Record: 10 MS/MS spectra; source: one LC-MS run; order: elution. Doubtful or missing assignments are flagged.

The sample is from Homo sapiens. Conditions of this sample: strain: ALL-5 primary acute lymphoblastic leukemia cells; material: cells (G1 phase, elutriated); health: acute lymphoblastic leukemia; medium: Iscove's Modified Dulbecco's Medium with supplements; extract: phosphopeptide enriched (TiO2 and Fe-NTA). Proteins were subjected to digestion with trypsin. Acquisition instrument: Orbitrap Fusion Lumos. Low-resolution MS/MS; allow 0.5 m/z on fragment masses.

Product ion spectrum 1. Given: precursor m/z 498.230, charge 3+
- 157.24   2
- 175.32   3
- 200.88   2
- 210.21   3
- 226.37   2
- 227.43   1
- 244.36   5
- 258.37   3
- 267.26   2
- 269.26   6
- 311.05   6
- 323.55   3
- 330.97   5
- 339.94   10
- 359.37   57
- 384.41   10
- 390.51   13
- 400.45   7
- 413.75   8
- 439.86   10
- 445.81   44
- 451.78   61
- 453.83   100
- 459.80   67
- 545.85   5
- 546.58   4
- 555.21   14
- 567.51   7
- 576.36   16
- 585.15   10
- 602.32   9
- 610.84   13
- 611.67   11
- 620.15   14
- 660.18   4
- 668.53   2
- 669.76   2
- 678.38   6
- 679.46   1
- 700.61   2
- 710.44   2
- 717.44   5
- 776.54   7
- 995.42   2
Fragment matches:
| m/z | ion |
|---|---|
| 175.32 | y1 |
| 776.54 | y5 |
| 445.81 | y6²⁺ |
| 602.32 | b3 |
| 717.44 | b4 |
| 995.42 | b6 |
| 576.36 | b7²⁺ |
| 660.18 | b8²⁺ |
| 157.24 | y1-H2O |
| 244.36 | y2-H3PO4 |
| 400.45 | y3-H3PO4 |
| 200.88 | y3-H3PO4²⁺ |
| 678.38 | y5-H3PO4 |
| 339.94 | y5-H3PO4²⁺ |
| 610.84 | b8-H3PO4²⁺ |
| 359.37 | b1 or b4²⁺ |
| 679.46 | y5-H3PO4 isotope |
Peptide call: [TMT6plex]-ERSDYDRS[Phospho]R (0.99)

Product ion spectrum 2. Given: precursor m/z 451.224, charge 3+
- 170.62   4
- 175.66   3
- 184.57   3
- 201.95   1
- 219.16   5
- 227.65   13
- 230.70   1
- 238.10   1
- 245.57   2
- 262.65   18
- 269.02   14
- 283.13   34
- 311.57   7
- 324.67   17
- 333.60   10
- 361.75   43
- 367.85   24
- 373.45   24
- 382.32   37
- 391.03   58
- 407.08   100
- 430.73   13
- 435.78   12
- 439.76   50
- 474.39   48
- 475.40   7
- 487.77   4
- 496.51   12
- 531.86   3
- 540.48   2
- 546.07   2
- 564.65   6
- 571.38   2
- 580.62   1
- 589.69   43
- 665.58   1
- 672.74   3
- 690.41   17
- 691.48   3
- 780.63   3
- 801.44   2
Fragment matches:
| m/z | ion |
|---|---|
| 474.39 | y4 |
| 690.41 | y6 |
| 184.57 | b1²⁺ |
| 382.32 | b4²⁺ |
| 439.76 | b5²⁺ |
| 496.51 | b6²⁺ |
| 546.07 | b7²⁺ |
| 564.65 | b3-H3PO4 |
| 283.13 | b3-H3PO4²⁺ |
| 665.58 | b4-H3PO4 |
| 333.60 | b4-H3PO4²⁺ |
| 373.45 | b4-H2O²⁺ |
| 780.63 | b5-H3PO4 |
| 391.03 | b5-H3PO4²⁺ |
| 430.73 | b5-H2O²⁺ |
| 589.69 | b8²⁺ or y5 |
| 475.40 | y4 isotope |
| 691.48 | y6 isotope |
Peptide call: [TMT6plex]-HS[Phospho]QTDLVSR (0.98)

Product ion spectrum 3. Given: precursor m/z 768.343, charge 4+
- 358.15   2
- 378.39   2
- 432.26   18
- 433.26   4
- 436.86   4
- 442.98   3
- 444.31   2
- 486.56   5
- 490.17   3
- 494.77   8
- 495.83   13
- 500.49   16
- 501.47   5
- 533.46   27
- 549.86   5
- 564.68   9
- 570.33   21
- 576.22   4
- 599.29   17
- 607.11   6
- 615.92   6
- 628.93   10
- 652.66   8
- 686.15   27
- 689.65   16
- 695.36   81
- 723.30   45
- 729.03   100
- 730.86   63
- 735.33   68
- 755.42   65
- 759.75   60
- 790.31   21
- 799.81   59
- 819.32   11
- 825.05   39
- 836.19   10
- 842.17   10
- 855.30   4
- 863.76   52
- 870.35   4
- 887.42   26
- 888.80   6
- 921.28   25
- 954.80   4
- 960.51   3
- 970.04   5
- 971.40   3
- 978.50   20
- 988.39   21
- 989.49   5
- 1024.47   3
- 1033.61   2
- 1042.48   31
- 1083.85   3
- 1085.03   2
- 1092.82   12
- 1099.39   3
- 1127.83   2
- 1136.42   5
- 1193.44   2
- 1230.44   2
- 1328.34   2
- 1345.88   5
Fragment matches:
| m/z | ion |
|---|---|
| 432.26 | y3 |
| 599.29 | y4 |
| 887.42 | y7 |
| 444.31 | y7²⁺ |
| 988.39 | y8 |
| 494.77 | y8²⁺ |
| 1230.44 | y10 |
| 615.92 | y10²⁺ |
| 755.42 | b4 |
| 378.39 | b4²⁺ |
| 442.98 | b5²⁺ |
| 500.49 | b6²⁺ |
| 564.68 | b7²⁺ |
| 628.93 | b8²⁺ |
| 799.81 | b11²⁺ |
| 863.76 | b12²⁺ |
| 921.28 | b13²⁺ |
| 1042.48 | b15²⁺ |
| 1092.82 | b16²⁺ |
| 1136.42 | b17²⁺ |
| 870.35 | y7-NH3 |
| 971.40 | y8-NH3 |
| 1099.39 | y9-NH3 |
| 686.15 | y5 or b9²⁺ |
| 433.26 | y3 isotope |
| 989.49 | y8 isotope |
Peptide call: [TMT6plex]-RQLQEDQENNLQDNQTSNSS[Phospho]PC[Carbamidomethyl]R (0.90)

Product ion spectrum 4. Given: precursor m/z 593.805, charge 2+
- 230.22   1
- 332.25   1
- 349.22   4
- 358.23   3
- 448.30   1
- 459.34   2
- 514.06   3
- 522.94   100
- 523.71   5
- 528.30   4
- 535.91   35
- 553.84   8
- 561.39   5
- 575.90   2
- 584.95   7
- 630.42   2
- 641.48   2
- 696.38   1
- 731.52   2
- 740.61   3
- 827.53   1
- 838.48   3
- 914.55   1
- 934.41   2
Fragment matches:
| m/z | ion |
|---|---|
| 349.22 | y3 |
| 561.39 | y5 |
| 358.23 | b1 |
| 459.34 | b2 |
| 838.48 | b5 |
| 332.25 | y3-NH3 |
| 630.42 | y6-H3PO4 |
| 731.52 | y7-H3PO4 |
| 528.30 | b3-H3PO4 |
| 641.48 | b4-H3PO4 |
| 740.61 | b5-H3PO4 |
| 827.53 | b6-H3PO4 |
| 914.55 | b7-H3PO4 |
| 584.95 | precursor-H2O²⁺ |
Peptide call: [TMT6plex]-QTS[Phospho]LVSSR (0.98)

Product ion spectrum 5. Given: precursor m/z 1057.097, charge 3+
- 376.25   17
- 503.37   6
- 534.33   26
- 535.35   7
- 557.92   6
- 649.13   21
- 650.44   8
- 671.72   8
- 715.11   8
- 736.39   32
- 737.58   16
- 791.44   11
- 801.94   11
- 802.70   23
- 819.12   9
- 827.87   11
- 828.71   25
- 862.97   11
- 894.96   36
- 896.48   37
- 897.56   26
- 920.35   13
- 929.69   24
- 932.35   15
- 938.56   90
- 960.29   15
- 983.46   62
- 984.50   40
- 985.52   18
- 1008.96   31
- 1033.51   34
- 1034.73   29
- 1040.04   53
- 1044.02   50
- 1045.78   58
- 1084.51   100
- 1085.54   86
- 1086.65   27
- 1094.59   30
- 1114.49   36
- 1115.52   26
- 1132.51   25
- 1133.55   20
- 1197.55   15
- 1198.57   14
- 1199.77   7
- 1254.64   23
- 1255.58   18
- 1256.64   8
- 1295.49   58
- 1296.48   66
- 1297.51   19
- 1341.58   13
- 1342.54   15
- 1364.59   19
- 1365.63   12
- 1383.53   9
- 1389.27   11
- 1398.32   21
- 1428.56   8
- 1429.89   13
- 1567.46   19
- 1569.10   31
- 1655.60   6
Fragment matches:
| m/z | ion |
|---|---|
| 376.25 | y3 |
| 534.33 | y5 |
| 736.39 | y7 |
| 896.48 | y8 |
| 983.46 | y9 |
| 1084.51 | y10 |
| 1197.55 | y11 |
| 1254.64 | y12 |
| 1428.56 | y14 |
| 715.11 | y14²⁺ |
| 801.94 | y16²⁺ |
| 503.37 | b3 |
| 932.35 | b6 |
| 1132.51 | b8 |
| 1295.49 | b9 |
| 827.87 | b13²⁺ |
| 1342.54 | y26-H3PO4²⁺ |
| 1114.49 | b8-H2O |
| 1364.59 | b10-H2O |
| 1341.58 | y13 or b11-H3PO4 |
| 535.35 | y5 isotope |
| 737.58 | y7 isotope |
| 897.56 | y8 isotope |
| 984.50 | y9 isotope |
| 1085.54 | y10 isotope |
| 1115.52 | b8-H2O isotope |
| 1133.55 | b8 isotope |
| 1198.57 | y11 isotope |
| 1255.58 | y12 isotope |
| 1365.63 | b10-H2O isotope |
Peptide call: [TMT6plex]-ASDS[Phospho]M[Oxidation]DSLYSGQSSSSGITSC[Carbamidomethyl]SDGTSNR (0.60); alternatively [TMT6plex]-AS[Phospho]DSM[Oxidation]DSLYSGQSSSSGITSC[Carbamidomethyl]SDGTSNR (0.20); alternatively [TMT6plex]-ASDSM[Oxidation]DS[Phospho]LYSGQSSSSGITSC[Carbamidomethyl]SDGTSNR (0.15)

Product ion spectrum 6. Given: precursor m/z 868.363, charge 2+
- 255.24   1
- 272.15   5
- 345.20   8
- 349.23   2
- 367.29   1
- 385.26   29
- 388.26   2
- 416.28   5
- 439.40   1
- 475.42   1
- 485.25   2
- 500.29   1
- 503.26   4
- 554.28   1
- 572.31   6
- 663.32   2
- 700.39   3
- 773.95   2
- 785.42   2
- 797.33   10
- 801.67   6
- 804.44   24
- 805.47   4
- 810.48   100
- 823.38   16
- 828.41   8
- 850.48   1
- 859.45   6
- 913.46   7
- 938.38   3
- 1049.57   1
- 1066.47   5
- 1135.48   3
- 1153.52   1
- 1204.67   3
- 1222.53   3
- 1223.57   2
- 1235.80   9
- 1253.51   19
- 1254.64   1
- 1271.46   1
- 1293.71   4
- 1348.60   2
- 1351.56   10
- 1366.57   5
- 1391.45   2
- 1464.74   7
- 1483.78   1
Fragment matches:
| m/z | ion |
|---|---|
| 272.15 | y2 |
| 385.26 | y3 |
| 500.29 | y4 |
| 663.32 | y5 |
| 823.38 | y6 |
| 938.38 | y7 |
| 1066.47 | y8 |
| 345.20 | b1 |
| 416.28 | b2 |
| 503.26 | b3 |
| 913.46 | b6 |
| 1351.56 | b9 |
| 1464.74 | b10 |
| 367.29 | y3-H2O |
| 1135.48 | y9-H3PO4 |
| 1222.53 | y10-H3PO4 |
| 1293.71 | y11-H3PO4 |
| 485.25 | b3-H2O |
| 572.31 | b4-H3PO4 |
| 700.39 | b5-H3PO4 |
| 1253.51 | b9-H3PO4 |
| 1366.57 | b10-H3PO4 |
| 388.26 | a2 |
| 859.45 | precursor-H2O²⁺ |
| 1223.57 | y10-H3PO4 isotope |
| 1254.64 | b9-H3PO4 isotope |
Peptide call: [TMT6plex]-DASS[Phospho]QDC[Carbamidomethyl]YDIPR (0.65); alternatively [TMT6plex]-DAS[Phospho]SQDC[Carbamidomethyl]YDIPR (0.30)

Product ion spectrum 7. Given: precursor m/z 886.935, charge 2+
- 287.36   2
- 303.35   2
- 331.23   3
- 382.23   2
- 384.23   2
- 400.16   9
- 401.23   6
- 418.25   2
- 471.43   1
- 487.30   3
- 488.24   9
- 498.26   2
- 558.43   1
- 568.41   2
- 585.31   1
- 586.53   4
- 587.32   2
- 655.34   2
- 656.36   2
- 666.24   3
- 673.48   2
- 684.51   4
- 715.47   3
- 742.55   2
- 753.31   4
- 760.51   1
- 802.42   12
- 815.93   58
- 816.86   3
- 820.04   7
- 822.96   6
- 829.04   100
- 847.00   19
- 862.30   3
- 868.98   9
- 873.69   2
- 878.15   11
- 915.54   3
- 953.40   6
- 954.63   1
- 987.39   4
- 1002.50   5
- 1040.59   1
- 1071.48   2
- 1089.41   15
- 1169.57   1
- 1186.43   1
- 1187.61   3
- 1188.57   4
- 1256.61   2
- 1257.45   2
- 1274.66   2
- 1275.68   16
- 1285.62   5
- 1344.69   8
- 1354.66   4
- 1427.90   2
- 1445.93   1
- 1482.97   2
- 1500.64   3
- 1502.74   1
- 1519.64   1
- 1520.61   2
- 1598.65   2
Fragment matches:
| m/z | ion |
|---|---|
| 401.23 | y3 |
| 488.24 | y4 |
| 715.47 | y6 |
| 802.42 | y7 |
| 915.54 | y8 |
| 1002.50 | y9 |
| 1089.41 | y10 |
| 1188.57 | y11 |
| 1275.68 | y12 |
| 331.23 | b1 |
| 684.51 | b4 |
| 1285.62 | b10 |
| 1344.69 | y13-H3PO4 |
| 400.16 | b2-H3PO4 |
| 487.30 | b3-H3PO4 |
| 666.24 | b4-H2O |
| 753.31 | b5-H2O |
| 760.51 | b6-H3PO4 |
| 953.40 | b7-H2O |
| 1187.61 | b10-H3PO4 |
| 1274.66 | b11-H3PO4 |
| 1354.66 | b11-H2O |
| 1500.64 | b13-H3PO4 |
| 878.15 | precursor-H2O²⁺ |
Peptide call: [TMT6plex]-TS[Phospho]SVSSISQVSPER (0.90); alternatively [TMT6plex]-TSS[Phospho]VSSISQVSPER (0.10)

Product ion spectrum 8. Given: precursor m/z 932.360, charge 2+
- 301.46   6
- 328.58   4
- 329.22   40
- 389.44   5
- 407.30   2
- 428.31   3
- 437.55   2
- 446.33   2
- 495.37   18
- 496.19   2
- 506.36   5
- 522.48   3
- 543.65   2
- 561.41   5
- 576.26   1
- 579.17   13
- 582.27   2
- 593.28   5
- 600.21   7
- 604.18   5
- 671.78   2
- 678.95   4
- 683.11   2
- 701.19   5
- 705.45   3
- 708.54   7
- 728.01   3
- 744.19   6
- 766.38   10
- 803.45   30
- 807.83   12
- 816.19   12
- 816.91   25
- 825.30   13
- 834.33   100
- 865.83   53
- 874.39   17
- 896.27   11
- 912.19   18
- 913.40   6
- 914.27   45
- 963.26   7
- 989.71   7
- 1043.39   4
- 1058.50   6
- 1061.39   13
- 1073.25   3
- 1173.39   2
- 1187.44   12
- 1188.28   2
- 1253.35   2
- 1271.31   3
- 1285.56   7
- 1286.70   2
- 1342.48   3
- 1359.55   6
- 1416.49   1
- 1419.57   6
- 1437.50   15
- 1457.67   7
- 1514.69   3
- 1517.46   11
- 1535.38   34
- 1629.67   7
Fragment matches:
| m/z | ion |
|---|---|
| 407.30 | y4 |
| 579.17 | y6 |
| 1061.39 | y10 |
| 1271.31 | y12 |
| 1535.38 | y14 |
| 329.22 | b1 |
| 593.28 | b3 |
| 803.45 | b5 |
| 989.71 | b7 |
| 1285.56 | b9 |
| 1342.48 | b10 |
| 1457.67 | b11 |
| 1514.69 | b12 |
| 1629.67 | b13 |
| 834.33 | y9-H3PO4 |
| 963.26 | y10-H3PO4 |
| 1043.39 | y10-H2O |
| 1173.39 | y12-H3PO4 |
| 1437.50 | y14-H3PO4 |
| 1517.46 | y14-H2O |
| 495.37 | b3-H3PO4 |
| 705.45 | b5-H3PO4 |
| 1058.50 | b8-H3PO4 |
| 1187.44 | b9-H3PO4 |
| 1359.55 | b11-H3PO4 |
| 1416.49 | b12-H3PO4 |
| 301.46 | a1 |
| 914.27 | b6-H2O or y9-H2O |
| 496.19 | b3-H3PO4 isotope |
| 1188.28 | b9-H3PO4 isotope |
| 1286.70 | b9 isotope |
Peptide call: [TMT6plex]-VPS[Phospho]PLEGS[Phospho]EGDGDTD (0.99)

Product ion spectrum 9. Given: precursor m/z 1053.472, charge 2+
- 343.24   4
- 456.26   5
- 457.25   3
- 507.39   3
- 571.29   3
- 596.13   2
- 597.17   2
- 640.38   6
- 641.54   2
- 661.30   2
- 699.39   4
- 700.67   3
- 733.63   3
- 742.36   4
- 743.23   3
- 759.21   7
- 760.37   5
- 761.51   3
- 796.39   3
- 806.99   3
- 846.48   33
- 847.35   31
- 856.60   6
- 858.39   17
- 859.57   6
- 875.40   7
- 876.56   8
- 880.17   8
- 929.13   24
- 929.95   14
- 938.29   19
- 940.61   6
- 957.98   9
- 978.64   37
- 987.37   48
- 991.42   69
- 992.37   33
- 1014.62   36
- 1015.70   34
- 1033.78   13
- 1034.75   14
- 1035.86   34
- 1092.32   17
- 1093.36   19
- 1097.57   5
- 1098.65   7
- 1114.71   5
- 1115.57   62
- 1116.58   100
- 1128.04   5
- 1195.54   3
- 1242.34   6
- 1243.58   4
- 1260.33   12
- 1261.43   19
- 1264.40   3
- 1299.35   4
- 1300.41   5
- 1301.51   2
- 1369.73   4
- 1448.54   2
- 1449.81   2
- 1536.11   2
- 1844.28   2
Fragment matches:
| m/z | ion |
|---|---|
| 640.38 | y5 |
| 991.42 | y8 |
| 1092.32 | y9 |
| 1260.33 | y11 |
| 343.24 | b1 |
| 456.26 | b2 |
| 571.29 | b3 |
| 699.39 | b4 |
| 846.48 | b5 |
| 1014.62 | b7 |
| 1115.57 | b8 |
| 796.39 | y7-H3PO4 |
| 1242.34 | y11-H2O |
| 1097.57 | b8-H2O |
| 1098.65 | b8-NH3 |
| 1195.54 | b9-NH3 |
| 1448.54 | b11-H2O |
| 1449.81 | b11-NH3 |
| 641.54 | y5 isotope |
| 992.37 | y8 isotope |
Peptide call: [TMT6plex]-ILDQM[Oxidation]PATPSS[Phospho]PM[Oxidation]YVD (0.75); alternatively [TMT6plex]-ILDQM[Oxidation]PATPS[Phospho]SPM[Oxidation]YVD (0.20)

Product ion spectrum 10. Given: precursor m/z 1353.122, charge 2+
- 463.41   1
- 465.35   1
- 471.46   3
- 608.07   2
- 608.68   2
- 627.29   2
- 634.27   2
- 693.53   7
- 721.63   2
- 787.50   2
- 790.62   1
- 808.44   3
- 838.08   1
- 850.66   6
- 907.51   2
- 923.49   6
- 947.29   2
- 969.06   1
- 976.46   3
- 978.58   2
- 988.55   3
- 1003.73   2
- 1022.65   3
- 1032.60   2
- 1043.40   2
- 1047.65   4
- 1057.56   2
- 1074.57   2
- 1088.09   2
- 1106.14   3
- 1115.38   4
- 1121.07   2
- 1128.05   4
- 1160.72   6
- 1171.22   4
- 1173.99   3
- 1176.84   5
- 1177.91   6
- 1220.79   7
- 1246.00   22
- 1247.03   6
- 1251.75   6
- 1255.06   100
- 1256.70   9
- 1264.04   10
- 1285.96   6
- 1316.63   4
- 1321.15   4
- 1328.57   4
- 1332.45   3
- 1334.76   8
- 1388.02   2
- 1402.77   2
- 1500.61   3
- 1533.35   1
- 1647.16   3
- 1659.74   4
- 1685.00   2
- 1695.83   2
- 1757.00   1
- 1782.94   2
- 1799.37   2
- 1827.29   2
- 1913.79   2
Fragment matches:
| m/z | ion |
|---|---|
| 463.41 | y2 |
| 808.44 | y5 |
| 923.49 | y6 |
| 471.46 | b2 |
| 608.68 | b3 |
| 850.66 | b5 |
| 907.51 | b6 |
| 978.58 | b7 |
| 1782.94 | b13 |
| 1220.79 | y9-H3PO4 |
| 1047.65 | b8-H3PO4 |
| 1160.72 | b9-H3PO4 |
| 1402.77 | b11-H3PO4 |
| 1685.00 | b13-H3PO4 |
Peptide call: [TMT6plex]-QLHLEGAS[Phospho]LELS[Phospho]DDDTESK[TMT6plex] (0.99)